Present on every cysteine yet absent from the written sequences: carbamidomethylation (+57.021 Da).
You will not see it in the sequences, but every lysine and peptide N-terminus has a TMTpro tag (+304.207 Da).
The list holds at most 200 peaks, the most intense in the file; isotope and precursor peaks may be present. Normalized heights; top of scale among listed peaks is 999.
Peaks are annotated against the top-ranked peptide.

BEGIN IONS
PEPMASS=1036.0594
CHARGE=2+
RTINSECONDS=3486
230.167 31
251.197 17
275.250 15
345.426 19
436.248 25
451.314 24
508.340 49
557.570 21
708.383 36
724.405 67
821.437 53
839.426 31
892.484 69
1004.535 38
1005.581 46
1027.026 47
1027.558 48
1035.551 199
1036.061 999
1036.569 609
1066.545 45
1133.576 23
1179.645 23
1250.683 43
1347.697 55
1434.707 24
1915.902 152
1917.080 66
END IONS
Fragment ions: y1 +K 451.314; y2 +G 508.340; y4 +SE 724.405; y5 +D 839.426; y7 +QV 1066.545; y8 +I 1179.645; y9 +A 1250.683; b1 +M 436.248; b5 821.437; b6 +A 892.484; b7 +I 1005.581; b10 +QVD 1347.697; p-NH3++ 1027.558; p++ 1036.061; p++ 13C 1036.569
Potential peptides:
1. MSNALAIQVDSEGK [high, 99%]
Modifications: only the fixed ones
Calculated monoisotopic mass: 2070.1276 Da
Error: -11.3 ppm
Backbone bonds with an ion: 8 of 13
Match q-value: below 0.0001
From protein: SNW domain-containing protein 1 (SNW1, Q13573)
Organism: Homo sapiens
Precursor neutral mass: 2070.104 Da

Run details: The study covers Homo sapiens and Bos taurus. Conditions of this sample: strain: Expi293; material: cell line tryptic peptides; treatment: Tris quench. Cleavage enzyme: trypsin. The mass spectrometer used was Orbitrap Ascend, with HCD as the fragmentation method.